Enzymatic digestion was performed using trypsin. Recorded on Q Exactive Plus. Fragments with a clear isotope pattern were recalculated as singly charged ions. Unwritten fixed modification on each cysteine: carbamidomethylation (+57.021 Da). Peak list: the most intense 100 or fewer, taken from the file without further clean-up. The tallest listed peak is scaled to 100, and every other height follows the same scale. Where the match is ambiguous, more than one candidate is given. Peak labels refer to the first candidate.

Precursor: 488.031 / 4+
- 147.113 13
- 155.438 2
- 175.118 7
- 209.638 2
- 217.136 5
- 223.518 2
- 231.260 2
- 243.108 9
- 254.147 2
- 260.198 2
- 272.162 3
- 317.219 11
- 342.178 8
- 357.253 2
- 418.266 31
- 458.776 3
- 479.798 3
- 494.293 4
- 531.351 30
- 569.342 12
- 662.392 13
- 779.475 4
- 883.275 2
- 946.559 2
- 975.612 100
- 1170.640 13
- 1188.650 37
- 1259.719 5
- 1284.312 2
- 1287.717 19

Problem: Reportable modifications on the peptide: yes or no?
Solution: No.

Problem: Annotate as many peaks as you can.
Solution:
147.11 y1
260.20 y2
317.22 y3
418.27 y4
209.64 y4++
531.35 y5
662.39 y6
1170.64 y11
243.11 b3
342.18 b4
569.34 b6
779.48 b8
458.78 b9++
494.29 b10++
1188.65 b12
1287.72 b13
1259.72 a13
272.16 internal-ITG

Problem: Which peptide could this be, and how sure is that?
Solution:
- GGQVKVPIHASNVMITGLK | 99%

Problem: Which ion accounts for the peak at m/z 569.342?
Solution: Peak at m/z 569.342, assigned b6: the first 6 residues (GGQVKV), charge 1+.